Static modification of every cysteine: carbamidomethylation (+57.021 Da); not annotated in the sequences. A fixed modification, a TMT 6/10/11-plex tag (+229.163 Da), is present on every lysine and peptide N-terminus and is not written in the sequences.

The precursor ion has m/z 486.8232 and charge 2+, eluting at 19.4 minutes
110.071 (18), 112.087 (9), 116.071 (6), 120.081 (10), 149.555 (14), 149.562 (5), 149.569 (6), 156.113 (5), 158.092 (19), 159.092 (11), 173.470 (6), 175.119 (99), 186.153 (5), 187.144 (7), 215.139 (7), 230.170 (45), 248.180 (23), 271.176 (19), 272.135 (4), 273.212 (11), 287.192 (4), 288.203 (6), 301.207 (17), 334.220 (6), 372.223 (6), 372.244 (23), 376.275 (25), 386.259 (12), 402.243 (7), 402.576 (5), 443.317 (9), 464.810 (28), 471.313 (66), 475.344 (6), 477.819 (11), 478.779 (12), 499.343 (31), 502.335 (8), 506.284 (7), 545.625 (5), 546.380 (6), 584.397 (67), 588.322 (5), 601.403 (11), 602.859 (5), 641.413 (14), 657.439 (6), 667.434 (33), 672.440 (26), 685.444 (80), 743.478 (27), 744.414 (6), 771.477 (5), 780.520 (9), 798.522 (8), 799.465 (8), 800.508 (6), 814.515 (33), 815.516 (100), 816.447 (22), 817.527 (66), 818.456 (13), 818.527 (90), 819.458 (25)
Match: AAVLTLR, secure, 99%
Modifications: only the fixed ones | Molecular formula: C41[13C]4H82N11[15N]O11 | Monoisotopic mass: 971.6331 Da | Matched intensity: 46% | Bonds covered: 6 of 6 | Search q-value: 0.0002 | From protein: Carbohydrate kinase PfkB domain-containing protein (CTHT_0054230, G0SBN7) | Order taken from the database: none
Fragment annotation:
  112.087 imm. R-NH3
  158.092 y1-NH3
  175.119 y1
  187.144 int LT-CO
  215.139 int LT
  230.170 intact tag
  271.176 y2-NH3
  273.212 a1
  288.203 y2
  301.207 b1
  372.223 y3-NH3
  372.244 b2
  443.317 a3
  471.313 b3
  477.819 parent-H2O^2
  502.335 y4
  584.397 b4
  601.403 y5
  667.434 b5-H2O
  672.440 y6
  685.444 b5
  780.520 b6-H2O
  798.522 b6

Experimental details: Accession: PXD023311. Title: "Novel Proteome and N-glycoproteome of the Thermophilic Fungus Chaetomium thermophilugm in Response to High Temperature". Biological source: Thermochaetoides thermophila. Experimental condition: strain: CGMCC 3.17990; material: mycelium; medium: CCM medium; time: 3 days growth; temperature: 30, 50 and 55 °C mixed in one TMT set; fraction: 15. The digest was prepared with trypsin. The measurements used Q Exactive Plus as the mass spectrometer and HCD for fragmentation.